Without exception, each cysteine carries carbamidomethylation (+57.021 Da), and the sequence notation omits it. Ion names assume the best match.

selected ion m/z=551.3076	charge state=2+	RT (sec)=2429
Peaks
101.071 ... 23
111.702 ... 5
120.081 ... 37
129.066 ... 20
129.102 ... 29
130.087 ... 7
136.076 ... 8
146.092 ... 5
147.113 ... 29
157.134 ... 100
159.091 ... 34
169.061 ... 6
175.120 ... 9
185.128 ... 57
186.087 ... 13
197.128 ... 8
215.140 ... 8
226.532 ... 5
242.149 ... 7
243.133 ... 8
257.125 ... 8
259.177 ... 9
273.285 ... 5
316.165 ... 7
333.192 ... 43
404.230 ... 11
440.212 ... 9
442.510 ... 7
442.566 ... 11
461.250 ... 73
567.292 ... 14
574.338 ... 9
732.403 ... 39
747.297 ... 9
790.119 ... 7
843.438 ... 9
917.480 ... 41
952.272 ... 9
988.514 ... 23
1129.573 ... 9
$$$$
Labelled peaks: 147.113 [y1+ +K]; 333.192 [y2+ +W]; 404.230 [y3+ +A]; 461.250 [y4+ +G]; 574.338 [y5+ +I]; 732.403 [y7+ +GT]; 917.480 [y9+ +GQ]; 988.514 [y10+ +A]; 185.128 [b2+ +IA]; 242.149 [b3+ +G]; 129.102 [y1-H2O+]; 130.087 [y1-NH3+]; 316.165 [y2-NH3+]; 843.438 [y8-NH3+]; 157.134 [a2+]; 129.066 [AG internal]; 186.087 [GQ internal]; 197.128 [TI-H2O internal]; 215.140 [TI internal]; 257.125 [AGQ internal]; 101.071 [imm. Q]; 159.091 [imm. W]
Best candidate: IAGQGTIGAWK
Estimated confidence: high
Mods: none | Chemical formula: C50H80N14O14 | Error: +2.5 ppm | Stretches of unproven order: G5-T6

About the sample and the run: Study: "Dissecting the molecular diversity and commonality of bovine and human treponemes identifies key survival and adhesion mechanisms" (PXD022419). Sample details: material: cell pellet. Enzyme: trypsin. Mass spectrometer used: Q Exactive.